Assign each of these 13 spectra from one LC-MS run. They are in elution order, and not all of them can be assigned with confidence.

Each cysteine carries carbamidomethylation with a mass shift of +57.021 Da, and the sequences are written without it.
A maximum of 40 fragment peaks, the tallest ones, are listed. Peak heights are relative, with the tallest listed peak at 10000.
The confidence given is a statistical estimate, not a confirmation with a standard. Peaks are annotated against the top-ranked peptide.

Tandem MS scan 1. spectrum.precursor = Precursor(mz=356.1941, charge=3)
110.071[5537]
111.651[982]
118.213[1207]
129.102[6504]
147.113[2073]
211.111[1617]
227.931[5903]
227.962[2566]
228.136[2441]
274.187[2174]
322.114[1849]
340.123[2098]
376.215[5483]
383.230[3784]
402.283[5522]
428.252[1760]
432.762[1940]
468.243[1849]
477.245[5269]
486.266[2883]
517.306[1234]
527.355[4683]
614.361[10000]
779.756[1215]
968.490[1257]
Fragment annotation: [(147.113, "y1+ +K"), (402.283, "y3+ +VR"), (517.306, "y4+ +D"), (614.361, "y5+ +P"), (376.215, "y6++ +H"), (477.245, "y8++ +SD"), (129.102, "y1-H2O+"), (468.243, "y8-H2O++"), (322.114, "internal SDH-H2O"), (340.123, "internal SDH"), (110.071, "imm(H)")]
Peptide matches:
  LSDHPDVRK [almost certain, 98%]
Order not shown by the fragments: S2-D3, V7-R8

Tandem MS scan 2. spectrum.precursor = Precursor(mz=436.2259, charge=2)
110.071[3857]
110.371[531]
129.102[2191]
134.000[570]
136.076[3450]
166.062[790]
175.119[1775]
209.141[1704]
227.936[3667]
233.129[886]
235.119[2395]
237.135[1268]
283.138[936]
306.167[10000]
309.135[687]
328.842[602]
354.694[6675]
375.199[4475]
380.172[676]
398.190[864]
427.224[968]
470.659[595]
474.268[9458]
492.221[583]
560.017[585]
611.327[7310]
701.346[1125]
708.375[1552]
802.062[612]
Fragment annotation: [(175.119, "y1+ +R"), (375.199, "y3+ +AE"), (474.268, "y4+ +V"), (611.327, "y5+ +H"), (306.167, "y5++"), (708.375, "y6+ +P"), (354.694, "y6++"), (380.172, "b3-H2O+"), (233.129, "a2+"), (427.224, "p-H2O++"), (209.141, "internal HV-CO"), (235.119, "internal PH"), (237.135, "internal HV"), (110.071, "imm(H)"), (136.076, "imm(Y)")]
Peptide matches:
  YPHVAER [highly likely, 90%]
Order not shown by the fragments: A5-E6

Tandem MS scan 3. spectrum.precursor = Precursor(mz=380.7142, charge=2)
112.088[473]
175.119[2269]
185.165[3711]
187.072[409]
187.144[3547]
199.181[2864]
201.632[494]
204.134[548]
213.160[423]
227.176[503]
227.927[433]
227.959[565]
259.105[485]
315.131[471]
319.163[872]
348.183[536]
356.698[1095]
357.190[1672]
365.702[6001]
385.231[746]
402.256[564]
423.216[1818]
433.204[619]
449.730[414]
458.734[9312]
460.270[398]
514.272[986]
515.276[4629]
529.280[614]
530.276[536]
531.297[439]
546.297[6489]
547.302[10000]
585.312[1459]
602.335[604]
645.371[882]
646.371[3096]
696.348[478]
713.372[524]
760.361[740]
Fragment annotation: none made
Peptide matches: no confident match

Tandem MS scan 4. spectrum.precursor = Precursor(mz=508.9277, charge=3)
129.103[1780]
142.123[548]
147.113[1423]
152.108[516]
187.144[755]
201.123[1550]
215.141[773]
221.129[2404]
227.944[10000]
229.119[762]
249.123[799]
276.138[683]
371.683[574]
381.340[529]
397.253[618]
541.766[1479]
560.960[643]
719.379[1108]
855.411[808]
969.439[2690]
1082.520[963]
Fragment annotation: [(147.113, "y1+ +K"), (855.411, "y7+"), (969.439, "y8+ +N"), (1082.520, "y9+ +I"), (541.766, "y9++"), (215.141, "b2+ +LT"), (129.103, "y1-H2O+"), (187.144, "a2+")]
Peptide matches:
  LTDIINNDHENVK [highly likely, 90%]
Order not shown by the fragments: L1-T2, D3-I4, N7-V12

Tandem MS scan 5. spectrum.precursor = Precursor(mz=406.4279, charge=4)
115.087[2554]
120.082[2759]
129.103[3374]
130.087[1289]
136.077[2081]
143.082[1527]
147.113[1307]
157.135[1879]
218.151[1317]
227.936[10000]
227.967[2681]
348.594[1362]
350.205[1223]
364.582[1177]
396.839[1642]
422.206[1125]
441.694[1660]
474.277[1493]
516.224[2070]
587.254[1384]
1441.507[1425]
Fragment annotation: none made
Peptide matches: unidentified

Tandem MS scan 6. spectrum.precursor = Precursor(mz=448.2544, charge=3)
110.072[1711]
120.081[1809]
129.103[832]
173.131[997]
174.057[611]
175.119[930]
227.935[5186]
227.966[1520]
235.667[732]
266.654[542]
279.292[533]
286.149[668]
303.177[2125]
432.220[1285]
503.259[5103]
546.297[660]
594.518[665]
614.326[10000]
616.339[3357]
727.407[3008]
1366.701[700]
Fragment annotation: [(175.119, "y1+ +R"), (303.177, "y2+ +Q"), (432.220, "y3+ +E"), (503.259, "y4+ +A"), (616.339, "y5+ +L"), (614.326, "b6+"), (727.407, "b7+ +I"), (286.149, "y2-NH3+")]
Peptide matches:
  RALASDILAEQR [almost certain, 99%]
Order not shown by the fragments: R1-D6

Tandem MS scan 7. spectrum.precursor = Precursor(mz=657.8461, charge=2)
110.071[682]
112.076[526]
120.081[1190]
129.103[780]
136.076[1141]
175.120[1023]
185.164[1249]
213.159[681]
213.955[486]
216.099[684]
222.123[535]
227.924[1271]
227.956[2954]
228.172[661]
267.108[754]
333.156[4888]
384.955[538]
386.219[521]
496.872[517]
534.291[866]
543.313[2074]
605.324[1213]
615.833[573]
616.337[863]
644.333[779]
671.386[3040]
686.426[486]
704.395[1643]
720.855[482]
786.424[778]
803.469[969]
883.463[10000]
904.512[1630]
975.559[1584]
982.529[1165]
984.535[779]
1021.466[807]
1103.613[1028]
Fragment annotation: [(175.120, "y1+ +R"), (671.386, "y6+"), (786.424, "y7+ +D"), (883.463, "y8+ +P"), (982.529, "y9+ +V"), (333.156, "b3+ +FGQ"), (120.081, "imm(F)")]
Peptide matches:
  FGQVPDQPTGLR [highly likely, 90%]
From protein: Prolactin regulatory element-binding protein (Preb, A0AAX6NXM1)
Protein positions: 254-265
Order not shown by the fragments: F1-Q3, Q7-L11
Looks chimeric with: VLQATVVAVGSGSK, 2+, precursor 658.38. Ions: b2+ 213.159, y6+ 534.291, y7+ 605.324, y8+ 704.395, y9+ 803.469, y10+ 904.512, y12+ 1103.613

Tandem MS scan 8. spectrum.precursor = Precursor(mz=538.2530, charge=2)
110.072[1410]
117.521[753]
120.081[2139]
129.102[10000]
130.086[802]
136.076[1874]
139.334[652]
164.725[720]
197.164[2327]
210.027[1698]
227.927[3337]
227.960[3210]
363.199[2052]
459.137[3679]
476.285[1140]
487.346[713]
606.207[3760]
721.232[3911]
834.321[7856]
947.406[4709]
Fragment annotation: none made
Peptide matches: unassigned

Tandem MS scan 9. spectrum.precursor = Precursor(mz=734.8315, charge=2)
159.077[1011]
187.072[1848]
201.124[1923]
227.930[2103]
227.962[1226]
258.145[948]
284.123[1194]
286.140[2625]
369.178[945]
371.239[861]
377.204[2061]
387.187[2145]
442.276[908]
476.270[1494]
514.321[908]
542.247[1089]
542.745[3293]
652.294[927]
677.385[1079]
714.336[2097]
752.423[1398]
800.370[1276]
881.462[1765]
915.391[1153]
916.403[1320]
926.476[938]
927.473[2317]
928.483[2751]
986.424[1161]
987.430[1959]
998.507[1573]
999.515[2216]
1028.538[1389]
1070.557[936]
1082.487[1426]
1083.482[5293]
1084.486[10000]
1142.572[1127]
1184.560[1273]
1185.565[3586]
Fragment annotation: none made
Peptide matches: none found

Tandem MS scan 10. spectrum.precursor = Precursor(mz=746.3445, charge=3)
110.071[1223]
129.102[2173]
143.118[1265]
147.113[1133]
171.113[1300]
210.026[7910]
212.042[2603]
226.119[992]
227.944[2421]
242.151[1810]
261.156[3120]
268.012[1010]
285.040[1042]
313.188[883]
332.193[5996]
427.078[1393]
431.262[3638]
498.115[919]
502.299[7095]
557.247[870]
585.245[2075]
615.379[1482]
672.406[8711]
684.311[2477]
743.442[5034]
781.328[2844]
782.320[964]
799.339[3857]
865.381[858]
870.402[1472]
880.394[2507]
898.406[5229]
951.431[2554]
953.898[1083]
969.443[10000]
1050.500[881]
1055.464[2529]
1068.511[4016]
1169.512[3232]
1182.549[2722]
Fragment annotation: none made
Peptide matches: no confident match

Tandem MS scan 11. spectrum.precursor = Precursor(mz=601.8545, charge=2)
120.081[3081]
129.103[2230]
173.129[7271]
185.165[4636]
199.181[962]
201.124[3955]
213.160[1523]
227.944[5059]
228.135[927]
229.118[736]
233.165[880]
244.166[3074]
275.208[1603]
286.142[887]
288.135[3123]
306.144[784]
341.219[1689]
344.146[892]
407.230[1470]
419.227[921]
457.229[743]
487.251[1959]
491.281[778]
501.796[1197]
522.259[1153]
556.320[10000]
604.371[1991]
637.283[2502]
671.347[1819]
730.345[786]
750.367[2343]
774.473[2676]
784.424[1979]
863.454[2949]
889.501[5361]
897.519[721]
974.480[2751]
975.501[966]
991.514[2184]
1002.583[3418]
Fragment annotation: none made
Peptide matches: none found

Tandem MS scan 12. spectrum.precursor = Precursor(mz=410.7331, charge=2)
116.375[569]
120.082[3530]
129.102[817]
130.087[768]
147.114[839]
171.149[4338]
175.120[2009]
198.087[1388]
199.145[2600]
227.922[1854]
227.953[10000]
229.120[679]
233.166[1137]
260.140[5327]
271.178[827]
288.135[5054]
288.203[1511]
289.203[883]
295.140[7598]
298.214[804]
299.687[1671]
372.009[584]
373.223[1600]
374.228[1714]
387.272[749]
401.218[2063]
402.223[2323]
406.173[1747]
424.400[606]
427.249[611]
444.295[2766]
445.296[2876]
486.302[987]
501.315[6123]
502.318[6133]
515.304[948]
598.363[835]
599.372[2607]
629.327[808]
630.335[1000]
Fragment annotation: none made
Peptide matches: unknown

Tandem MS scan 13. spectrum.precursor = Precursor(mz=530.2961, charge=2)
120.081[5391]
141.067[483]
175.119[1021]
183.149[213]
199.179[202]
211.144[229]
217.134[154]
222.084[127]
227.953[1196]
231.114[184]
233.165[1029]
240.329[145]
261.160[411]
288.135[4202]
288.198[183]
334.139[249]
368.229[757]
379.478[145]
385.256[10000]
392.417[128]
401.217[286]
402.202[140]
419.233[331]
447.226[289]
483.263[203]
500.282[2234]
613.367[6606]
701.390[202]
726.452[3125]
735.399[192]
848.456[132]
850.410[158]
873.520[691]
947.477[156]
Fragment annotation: [(175.119, "y1+ +R"), (500.282, "y4+ +PDL"), (613.367, "y5+ +I"), (261.160, "b2+ +FL"), (447.226, "b4+ +EG"), (233.165, "a2+"), (183.149, "internal IP-CO"), (211.144, "internal IP"), (120.081, "imm(F)")]
Peptide matches:
  FLEGIPDLR [about even, 55%]
  FLEGIDPLR [less likely, 15%]
  none of these [less likely, 30%]
The order of two neighbouring residues is in doubt.

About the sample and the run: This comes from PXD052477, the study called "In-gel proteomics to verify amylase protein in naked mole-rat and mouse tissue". The study's record names Mus musculus and Heterocephalus glaber. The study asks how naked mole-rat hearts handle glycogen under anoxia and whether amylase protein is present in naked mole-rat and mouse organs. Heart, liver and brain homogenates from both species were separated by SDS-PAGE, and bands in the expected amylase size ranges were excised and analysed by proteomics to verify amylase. Sample conditions: extract: in-gel tryptic digest. Proteolytic enzyme: trypsin. The peptide ions were fragmented by HCD; the mass spectrometer was Orbitrap Exploris 480.